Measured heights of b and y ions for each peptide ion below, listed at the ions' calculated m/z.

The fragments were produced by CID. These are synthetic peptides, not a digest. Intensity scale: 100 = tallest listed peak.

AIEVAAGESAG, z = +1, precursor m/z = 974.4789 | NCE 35
484.277 5.5 (b5+);
491.210 6.6 (y6+);
555.314 14.3 (b6+);
562.247 7.7 (y7+);
612.335 12.1 (b7+);
661.315 4.4 (y8+);
741.378 81.3 (b8+);
790.358 5.5 (y9+);
828.410 52.7 (b9+);
899.447 100.0 (b10+)

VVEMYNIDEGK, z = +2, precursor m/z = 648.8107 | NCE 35
199.144 11.0 (b2+);
204.134 3.0 (y2+);
328.187 16.0 (b3+);
333.177 4.0 (y3+);
419.701 2.0 (y7++);
448.204 23.0 (y4+);
459.227 12.0 (b4+);
549.742 18.0 (y9++);
561.288 9.0 (y5+);
599.276 6.0 (y10++);
622.291 14.0 (b5+);
675.331 26.0 (y6+);
736.333 4.0 (b6+);
838.394 46.0 (y7+);
849.417 9.0 (b7+);
964.444 6.0 (b8+);
969.435 39.0 (y8+);
1093.487 9.0 (b9+);
1098.477 100.0 (y9+);
1150.509 2.0 (b10+);
1197.546 1.0 (y10+)

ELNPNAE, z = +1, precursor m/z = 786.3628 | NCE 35
357.177 2.0 (b3+);
430.193 100.0 (y4+);
544.236 26.0 (y5+);
568.273 3.0 (b5+);
639.310 44.0 (b6+);
657.320 3.0 (y6+)

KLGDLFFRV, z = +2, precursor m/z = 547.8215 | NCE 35
242.186 6.0 (b2+);
274.187 3.0 (y2+);
284.666 9.0 (y4++);
299.208 1.0 (b3+);
414.235 23.0 (b4+);
421.256 11.0 (y3+);
489.282 20.0 (b8++);
527.319 7.0 (b5+);
568.324 24.0 (y4+);
674.387 5.0 (b6+);
681.408 56.0 (y5+);
796.435 8.0 (y6+);
821.456 4.0 (b7+);
853.457 100.0 (y7+);
966.541 71.0 (y8+);
977.557 3.0 (b8+)